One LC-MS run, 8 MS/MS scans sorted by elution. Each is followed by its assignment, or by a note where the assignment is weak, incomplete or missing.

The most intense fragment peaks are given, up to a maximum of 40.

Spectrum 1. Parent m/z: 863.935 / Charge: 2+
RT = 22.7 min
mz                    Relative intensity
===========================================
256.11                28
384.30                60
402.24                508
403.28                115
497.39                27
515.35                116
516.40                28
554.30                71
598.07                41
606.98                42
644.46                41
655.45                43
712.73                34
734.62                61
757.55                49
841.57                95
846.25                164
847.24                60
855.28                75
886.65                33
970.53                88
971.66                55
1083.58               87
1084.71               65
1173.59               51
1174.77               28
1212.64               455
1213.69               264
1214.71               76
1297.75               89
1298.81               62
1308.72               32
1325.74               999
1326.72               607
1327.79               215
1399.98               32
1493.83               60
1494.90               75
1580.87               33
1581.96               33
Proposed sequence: GRNPQ[Deamidated]TGEEIEIPASK
P(correct): 0.70
Could also be: GRN[Deamidated]PQTGEEIEIPASK 0.25
The fragments leave the site open.
What each peak is (top candidate): 402.24 = y4; 515.35 = y5 +I; 644.46 = y6 +E; 757.55 = y7 +I; 886.65 = y8 +E; 1173.59 = y11 +TGE; 554.30 = b5; 655.45 = b6 +T; 841.57 = b8 +GE; 970.53 = b9 +E; 1083.58 = b10 +I; 1212.64 = b11 +E; 606.98 = b11^2+; 1325.74 = b12 +I; 1493.83 = b14 +PA; 1580.87 = b15 +S; 384.30 = y4-H2O; 497.39 = y5-H2O; 1308.72 = b12-NH3; 1297.75 = a12; 403.28 = y4 13C; 516.40 = y5 13C; 971.66 = b9 13C; 1084.71 = b10 13C; 1174.77 = y11 13C; 1213.69 = b11 13C; 1326.72 = b12 13C; 1581.96 = b15 13C

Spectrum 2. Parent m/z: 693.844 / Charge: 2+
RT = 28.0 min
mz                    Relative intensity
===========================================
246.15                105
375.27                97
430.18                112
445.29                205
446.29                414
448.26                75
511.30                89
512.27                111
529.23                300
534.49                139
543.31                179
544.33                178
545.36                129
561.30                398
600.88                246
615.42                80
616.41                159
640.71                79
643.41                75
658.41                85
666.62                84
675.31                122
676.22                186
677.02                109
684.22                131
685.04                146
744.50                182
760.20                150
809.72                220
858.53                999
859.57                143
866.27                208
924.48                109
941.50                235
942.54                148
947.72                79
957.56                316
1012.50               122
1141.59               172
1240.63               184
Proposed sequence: DADQVNQAVAQ[Deamidated]VK
P(correct): 0.95
Monoisotopic mass: 1385.6787 Da; Bond coverage: 11 of 12; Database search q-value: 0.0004; Residues whose order the peaks leave open: D1-A2
What each peak is: 246.15 = y2 +VK; 375.27 = y3 +Q[Deamidated]; 446.29 = y4 +A; 545.36 = y5 +V; 616.41 = y6 +A; 744.50 = y7 +Q; 858.53 = y8 +N; 957.56 = y9 +V; 543.31 = y10^2+ +Q; 600.88 = y11^2+ +D; 430.18 = b4; 529.23 = b5 +V; 643.41 = b6 +N; 941.50 = b9 +QAV; 1012.50 = b10 +A; 1141.59 = b11 +Q[Deamidated]; 1240.63 = b12 +V; 511.30 = b5-H2O; 512.27 = b5-NH3; 924.48 = b9-NH3; 615.42 = a6; 685.04 = precursor-H2O^2+; 859.57 = y8 13C; 942.54 = b9 13C

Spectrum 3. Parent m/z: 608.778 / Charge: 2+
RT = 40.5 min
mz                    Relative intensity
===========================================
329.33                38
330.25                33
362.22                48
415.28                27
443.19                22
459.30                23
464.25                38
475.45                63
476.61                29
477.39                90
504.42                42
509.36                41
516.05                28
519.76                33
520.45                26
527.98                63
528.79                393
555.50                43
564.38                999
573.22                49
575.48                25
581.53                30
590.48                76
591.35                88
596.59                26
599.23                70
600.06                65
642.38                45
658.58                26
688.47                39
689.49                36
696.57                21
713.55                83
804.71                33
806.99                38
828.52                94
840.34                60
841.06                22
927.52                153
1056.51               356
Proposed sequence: MPDLNAADVEAA
P(correct): 0.90
Monoisotopic mass: 1215.5442 Da; Bond coverage: 5 of 11; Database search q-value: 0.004; Residues whose order the peaks leave open: M1-A6
What each peak is: 504.42 = y5; 575.48 = y6 +A; 642.38 = b6; 713.55 = b7 +A; 828.52 = b8 +D; 927.52 = b9 +V; 1056.51 = b10 +E

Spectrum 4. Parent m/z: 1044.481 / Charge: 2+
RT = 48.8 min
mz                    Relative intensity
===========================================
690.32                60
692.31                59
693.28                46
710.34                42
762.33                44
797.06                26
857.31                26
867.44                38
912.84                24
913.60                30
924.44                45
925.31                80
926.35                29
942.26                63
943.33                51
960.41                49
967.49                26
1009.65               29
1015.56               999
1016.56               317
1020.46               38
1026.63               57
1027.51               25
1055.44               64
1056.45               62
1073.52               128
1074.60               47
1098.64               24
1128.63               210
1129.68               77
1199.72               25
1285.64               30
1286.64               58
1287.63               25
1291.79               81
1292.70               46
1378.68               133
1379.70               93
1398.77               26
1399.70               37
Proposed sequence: SETDNYSYIPEVDLTDVK
P(correct): 0.90
Monoisotopic mass: 2086.9583 Da; Bond coverage: 5 of 17; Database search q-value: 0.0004; Residues whose order the peaks leave open: S1-Y6, P10-V12, D13-K18
What each peak is: 690.32 = y6; 1015.56 = y9 +PEV; 1128.63 = y10 +I; 1291.79 = y11 +Y; 1378.68 = y12 +S; 710.34 = b6; 960.41 = b8 +SY; 1073.52 = b9 +I; 1398.77 = b12 +PEV; 692.31 = b6-H2O; 1055.44 = b9-H2O; 1016.56 = y9 13C; 1074.60 = b9 13C; 1129.68 = y10 13C; 1292.70 = y11 13C; 1379.70 = y12 13C

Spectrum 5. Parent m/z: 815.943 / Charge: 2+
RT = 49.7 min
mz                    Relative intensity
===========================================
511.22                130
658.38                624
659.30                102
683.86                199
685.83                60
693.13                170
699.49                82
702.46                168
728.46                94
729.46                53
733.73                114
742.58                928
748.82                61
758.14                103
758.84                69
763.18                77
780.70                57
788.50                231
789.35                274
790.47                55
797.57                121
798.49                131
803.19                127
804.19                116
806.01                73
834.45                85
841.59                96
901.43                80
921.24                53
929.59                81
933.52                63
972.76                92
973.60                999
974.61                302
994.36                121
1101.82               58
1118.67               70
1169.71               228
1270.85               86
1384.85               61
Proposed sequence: RGVEFLTGLPVTNVE
P(correct): 0.99
Monoisotopic mass: 1629.8726 Da; Bond coverage: 6 of 14; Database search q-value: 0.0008; Residues whose order the peaks leave open: R1-L6, T7-L9, P10-V11
What each peak is: 658.38 = y6; 929.59 = y9 +TGL; 702.46 = b6; 973.60 = b9 +TGL; 1169.71 = b11 +PV; 1270.85 = b12 +T; 1384.85 = b13 +N; 693.13 = b13^2+; 742.58 = b14^2+ +V; 659.30 = y6 13C; 974.61 = b9 13C

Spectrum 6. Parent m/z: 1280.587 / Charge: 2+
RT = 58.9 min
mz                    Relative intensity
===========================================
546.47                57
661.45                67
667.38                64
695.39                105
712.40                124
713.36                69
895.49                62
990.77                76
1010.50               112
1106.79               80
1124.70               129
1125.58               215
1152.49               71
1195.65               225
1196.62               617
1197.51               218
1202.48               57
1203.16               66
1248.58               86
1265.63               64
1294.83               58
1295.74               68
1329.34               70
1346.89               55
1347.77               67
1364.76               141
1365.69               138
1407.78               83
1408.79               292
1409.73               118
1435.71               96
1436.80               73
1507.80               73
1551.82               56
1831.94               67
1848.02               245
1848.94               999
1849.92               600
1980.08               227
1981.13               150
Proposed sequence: GVNFYMPEDVLVADDFSN[Deamidated]DANVK
P(correct): 0.65
Could also be: GVNFYMPEDVLVADDFSNDAN[Deamidated]VK 0.30
The fragments leave the site open.
What each peak is (top candidate): 546.47 = y5; 661.45 = y6 +N[Deamidated]; 895.49 = y8 +FS; 1010.50 = y9 +D; 1125.58 = y10 +D; 1196.62 = y11 +A; 1295.74 = y12 +V; 1408.79 = y13 +L; 1507.80 = y14 +V; 1848.94 = y17 +PED; 1980.08 = y18 +M; 990.77 = y18^2+; 1202.48 = y21^2+ +NFY; 712.40 = b6; 1152.49 = b10; 1265.63 = b11 +L; 1364.76 = b12 +V; 1435.71 = b13 +A; 1831.94 = y17-NH3; 695.39 = b6-NH3; 1248.58 = b11-NH3; 1346.89 = b12-H2O; 1347.77 = b12-NH3; 1124.70 = a10; 1407.78 = a13; 713.36 = b6 13C; 1197.51 = y11 13C; 1365.69 = b12 13C; 1409.73 = y13 13C; 1436.80 = b13 13C; 1849.92 = y17 13C; 1981.13 = y18 13C

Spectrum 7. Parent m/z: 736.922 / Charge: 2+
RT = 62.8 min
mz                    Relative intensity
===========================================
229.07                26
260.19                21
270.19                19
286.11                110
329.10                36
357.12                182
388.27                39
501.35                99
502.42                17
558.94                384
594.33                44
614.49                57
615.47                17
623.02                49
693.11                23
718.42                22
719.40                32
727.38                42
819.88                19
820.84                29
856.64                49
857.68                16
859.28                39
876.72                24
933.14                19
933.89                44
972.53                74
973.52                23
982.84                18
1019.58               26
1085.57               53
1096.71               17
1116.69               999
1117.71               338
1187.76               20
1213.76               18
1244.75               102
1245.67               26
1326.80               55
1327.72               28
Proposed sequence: N[Deamidated]LGAPYELLLQIK
P(correct): 0.98
Monoisotopic mass: 1471.8286 Da; Bond coverage: 10 of 12; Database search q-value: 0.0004; Residues whose order the peaks leave open: N1-L2, E7-L8
What each peak is: 260.19 = y2 +IK; 388.27 = y3 +Q; 501.35 = y4 +L; 614.49 = y5 +L; 856.64 = y7 +EL; 1019.58 = y8 +Y; 1116.69 = y9 +P; 558.94 = y9^2+; 1187.76 = y10 +A; 594.33 = y10^2+; 1244.75 = y11 +G; 623.02 = y11^2+; 229.07 = b2 +N[Deamidated]L; 286.11 = b3 +G; 357.12 = b4 +A; 859.28 = b8; 972.53 = b9 +L; 1085.57 = b10 +L; 1213.76 = b11 +Q; 1326.80 = b12 +I; 329.10 = a4; 718.42 = a7; 502.42 = y4 13C; 615.47 = y5 13C; 857.68 = y7 13C; 973.52 = b9 13C; 1117.71 = y9 13C; 1245.67 = y11 13C; 1327.72 = b12 13C

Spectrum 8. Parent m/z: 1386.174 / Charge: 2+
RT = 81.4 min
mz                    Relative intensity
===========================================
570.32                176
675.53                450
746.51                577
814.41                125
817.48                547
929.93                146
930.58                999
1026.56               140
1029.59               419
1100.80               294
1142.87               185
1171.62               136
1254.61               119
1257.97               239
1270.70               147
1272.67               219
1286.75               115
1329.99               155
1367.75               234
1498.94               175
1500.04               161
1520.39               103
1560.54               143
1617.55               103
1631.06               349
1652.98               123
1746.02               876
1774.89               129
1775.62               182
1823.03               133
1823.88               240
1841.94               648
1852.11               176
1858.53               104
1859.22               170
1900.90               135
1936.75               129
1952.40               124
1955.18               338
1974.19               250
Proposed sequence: EEVVDPEDIDMLQ[Deamidated]DLVLAATNEALK
P(correct): 0.98
Monoisotopic mass: 2770.3470 Da; Bond coverage: 13 of 24; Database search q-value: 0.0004; Residues whose order the peaks leave open: E1-D5, P6-E7, L12-Q13, T20-K25
What each peak is: 675.53 = y6; 746.51 = y7 +A; 817.48 = y8 +A; 930.58 = y9 +L; 1029.59 = y10 +V; 1142.87 = y11 +L; 1257.97 = y12 +D; 1631.06 = y15 +MLQ[Deamidated]; 1746.02 = y16 +D; 1859.22 = y17 +I; 1974.19 = y18 +D; 1100.80 = y20^2+ +PE; 1026.56 = b9; 1272.67 = b11 +DM; 1841.94 = b16; 1955.18 = b17 +L; 1254.61 = b11-H2O; 1367.75 = b12-H2O; 1823.88 = b16-H2O

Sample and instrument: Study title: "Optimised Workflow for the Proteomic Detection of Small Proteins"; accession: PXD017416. organism=Bacillus subtilis subsp. subtilis str. 168. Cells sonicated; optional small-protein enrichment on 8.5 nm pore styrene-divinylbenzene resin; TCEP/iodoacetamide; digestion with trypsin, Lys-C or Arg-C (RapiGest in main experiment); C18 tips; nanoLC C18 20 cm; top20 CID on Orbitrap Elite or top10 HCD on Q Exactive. Sample conditions: strain: 168 trp+; material: cells (intracellular proteins); extract: Lys-C digest; method: LTQ Orbitrap Elite, CID. The peptides come from proteins digested with trypsin. Dissociation method: CID. The fragment scans are low resolution (about ±0.5 m/z).